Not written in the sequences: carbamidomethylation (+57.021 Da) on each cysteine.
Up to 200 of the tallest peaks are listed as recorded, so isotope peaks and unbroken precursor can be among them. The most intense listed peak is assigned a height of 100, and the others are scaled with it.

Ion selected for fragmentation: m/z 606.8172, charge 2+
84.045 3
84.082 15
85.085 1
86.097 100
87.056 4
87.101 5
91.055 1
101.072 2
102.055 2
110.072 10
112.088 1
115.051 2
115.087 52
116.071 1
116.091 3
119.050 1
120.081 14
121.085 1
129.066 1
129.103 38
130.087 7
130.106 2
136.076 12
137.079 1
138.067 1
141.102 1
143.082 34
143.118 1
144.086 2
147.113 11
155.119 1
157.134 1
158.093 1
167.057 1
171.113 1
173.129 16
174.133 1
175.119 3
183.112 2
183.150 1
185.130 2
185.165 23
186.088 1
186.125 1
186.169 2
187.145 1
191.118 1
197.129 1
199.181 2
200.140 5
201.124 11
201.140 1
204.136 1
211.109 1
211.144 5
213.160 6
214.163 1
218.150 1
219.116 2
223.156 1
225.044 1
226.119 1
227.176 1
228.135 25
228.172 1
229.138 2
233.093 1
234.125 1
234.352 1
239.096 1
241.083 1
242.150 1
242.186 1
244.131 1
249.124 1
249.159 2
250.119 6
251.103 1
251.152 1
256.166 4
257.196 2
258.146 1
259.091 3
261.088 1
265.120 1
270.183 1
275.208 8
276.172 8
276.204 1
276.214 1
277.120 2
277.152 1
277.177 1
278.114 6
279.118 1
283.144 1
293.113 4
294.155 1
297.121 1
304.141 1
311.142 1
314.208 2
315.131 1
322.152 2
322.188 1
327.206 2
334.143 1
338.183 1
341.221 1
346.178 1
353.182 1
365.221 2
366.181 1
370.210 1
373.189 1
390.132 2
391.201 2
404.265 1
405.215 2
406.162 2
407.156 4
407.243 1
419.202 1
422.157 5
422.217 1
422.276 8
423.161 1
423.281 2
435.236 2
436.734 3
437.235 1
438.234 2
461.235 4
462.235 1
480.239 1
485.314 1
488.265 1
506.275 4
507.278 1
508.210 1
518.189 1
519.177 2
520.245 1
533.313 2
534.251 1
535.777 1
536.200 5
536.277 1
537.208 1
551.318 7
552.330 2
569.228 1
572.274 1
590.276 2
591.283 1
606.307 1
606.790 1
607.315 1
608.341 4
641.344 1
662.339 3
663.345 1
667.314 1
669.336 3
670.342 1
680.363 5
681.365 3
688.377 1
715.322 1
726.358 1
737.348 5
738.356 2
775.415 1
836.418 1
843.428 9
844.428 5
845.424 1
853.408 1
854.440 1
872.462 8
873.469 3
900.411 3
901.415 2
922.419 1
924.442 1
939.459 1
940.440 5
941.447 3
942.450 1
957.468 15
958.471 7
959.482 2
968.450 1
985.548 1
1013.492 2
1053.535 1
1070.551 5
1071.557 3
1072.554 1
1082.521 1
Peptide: [Carbamyl]-VINYEEFKK
How sure: near certain
Other possibilities: n/a
Modifications: carbamylation on the N-terminus
Calculated monoisotopic mass: 1211.6186 Da
Precursor error: +1.0 ppm
Protein match: Tubulin polymerization-promoting protein family member 3 (TPPP3, Q9BW30)
Position in protein: 69-77
Protein's organism: Homo sapiens
Stretches of unproven order: none
Peak identities: {"84.045": "immonium E-H2O", "84.082": "immonium K-NH3", "85.085": "immonium K-NH3 isotope", "86.097": "immonium L/I", "87.056": "immonium N", "87.101": "immonium L/I isotope", "102.055": "immonium E", "115.087": "a1", "116.091": "a1 isotope", "120.081": "immonium F", "121.085": "immonium F isotope", "129.103": "y1-H2O", "130.087": "y1-NH3", "130.106": "y1-H2O isotope", "136.076": "immonium Y", "137.079": "immonium Y isotope", "143.082": "b1", "144.086": "b1 isotope", "147.113": "y1", "200.140": "int. IN-CO", "228.135": "int. IN", "228.172": "a2", "229.138": "int. IN isotope", "241.083": "int. EE-H2O", "249.124": "int. EF-CO", "250.119": "int. NY-CO", "256.166": "b2", "257.196": "y2-H2O", "259.091": "int. EE", "265.120": "int. YE-CO", "275.208": "y2", "276.172": "int. FK", "276.214": "y2 isotope", "277.120": "int. EF", "278.114": "int. NY", "279.118": "int. NY isotope", "293.113": "int. YE", "353.182": "b3-NH3", "370.210": "b3", "391.201": "int. INY", "404.265": "y3-H2O", "405.215": "int. EFK", "406.162": "int. EEF", "407.156": "int. NYE", "422.157": "int. YEE", "422.217": "y6^2+", "422.276": "y3", "423.161": "int. YEE isotope", "423.281": "y3 isotope", "520.245": "int. INYE", "533.313": "y4-H2O", "535.777": "y8^2+", "536.200": "int. NYEE", "537.208": "int. NYEE isotope", "551.318": "y4", "569.228": "int. YEEF", "680.363": "y5", "681.365": "y5 isotope", "843.428": "y6", "844.428": "y6 isotope", "845.424": "y6 2nd isotope", "939.459": "y7-H2O", "940.440": "y7-NH3", "941.447": "y7-NH3 isotope", "942.450": "y7-NH3 2nd isotope", "957.468": "y7", "958.471": "y7 isotope", "959.482": "y7 2nd isotope", "1053.535": "y8-NH3", "1070.551": "y8", "1071.557": "y8 isotope", "1072.554": "y8 2nd isotope"}

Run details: Sampled organism(s): Homo sapiens. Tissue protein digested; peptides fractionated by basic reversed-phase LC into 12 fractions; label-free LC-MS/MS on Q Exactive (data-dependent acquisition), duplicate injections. Sample conditions: material: lung tissue; clinical group: adjacent non-tumor lung; method: label-free LC-MS/MS, Q Exactive, basic reversed-phase fractionation; fraction: bRPLC fraction 12. Digestion: trypsin. Tandem mass spectra were obtained by HCD.